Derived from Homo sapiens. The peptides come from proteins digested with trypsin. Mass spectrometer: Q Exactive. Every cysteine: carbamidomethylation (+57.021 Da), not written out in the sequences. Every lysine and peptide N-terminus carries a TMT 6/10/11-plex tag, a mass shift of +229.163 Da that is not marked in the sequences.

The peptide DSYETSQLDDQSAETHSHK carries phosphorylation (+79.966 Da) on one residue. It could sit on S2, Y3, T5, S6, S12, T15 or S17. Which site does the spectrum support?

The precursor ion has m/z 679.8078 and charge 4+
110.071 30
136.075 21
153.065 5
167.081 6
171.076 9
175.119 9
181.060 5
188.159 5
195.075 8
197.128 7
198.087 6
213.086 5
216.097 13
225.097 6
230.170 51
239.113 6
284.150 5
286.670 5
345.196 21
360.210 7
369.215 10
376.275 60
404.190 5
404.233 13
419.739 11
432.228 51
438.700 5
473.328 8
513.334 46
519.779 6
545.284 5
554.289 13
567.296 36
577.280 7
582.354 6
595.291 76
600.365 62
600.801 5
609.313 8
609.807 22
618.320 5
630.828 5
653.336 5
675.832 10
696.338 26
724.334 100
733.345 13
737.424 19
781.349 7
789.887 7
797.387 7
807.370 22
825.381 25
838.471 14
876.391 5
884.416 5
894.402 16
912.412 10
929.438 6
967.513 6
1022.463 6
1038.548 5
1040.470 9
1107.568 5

The site of modification is S12; the peptide is DSYETSQLDDQS[Phospho]AETHSHK. The signal assigned to y5++ at 419.739, y5 at 838.471 and y6 at 967.513 is compatible with S12 and not with T15. A fit to y3 at 600.365, y4 at 737.424 and y5 at 838.471 is obtained with S12 and not with S17. The observation of b6 at 912.412 and b7 at 1040.470 is consistent with S12 and inconsistent with S6.

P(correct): 0.99
Peak identities:
m/z 376.275: y1
m/z 513.334: y2
m/z 600.365: y3
m/z 737.424: y4
m/z 369.215: y4++
m/z 838.471: y5
m/z 419.739: y5++
m/z 967.513: y6
m/z 1038.548: y7
m/z 519.779: y7++
m/z 345.196: b1
m/z 432.228: b2
m/z 595.291: b3
m/z 724.334: b4
m/z 825.381: b5
m/z 912.412: b6
m/z 1040.470: b7
m/z 582.354: y3-H2O
m/z 360.210: y4-H2O++
m/z 1107.568: y8-H3PO4
m/z 554.289: y8-H3PO4++
m/z 618.320: y9-H3PO4++
m/z 675.832: y10-H3PO4++
m/z 733.345: y11-H3PO4++
m/z 789.887: y12-H3PO4++
m/z 577.280: b3-H2O
m/z 807.370: b5-H2O
m/z 894.402: b6-H2O
m/z 1022.463: b7-H2O
m/z 404.233: a2
m/z 567.296: a3
m/z 696.338: a4
m/z 797.387: a5
m/z 884.416: a6
m/z 198.087: SQ-H2O internal
m/z 216.097: SQ internal
m/z 225.097: HS internal
m/z 239.113: TH internal
m/z 110.071: immonium H
m/z 136.075: immonium Y
m/z 230.170: cleaved tag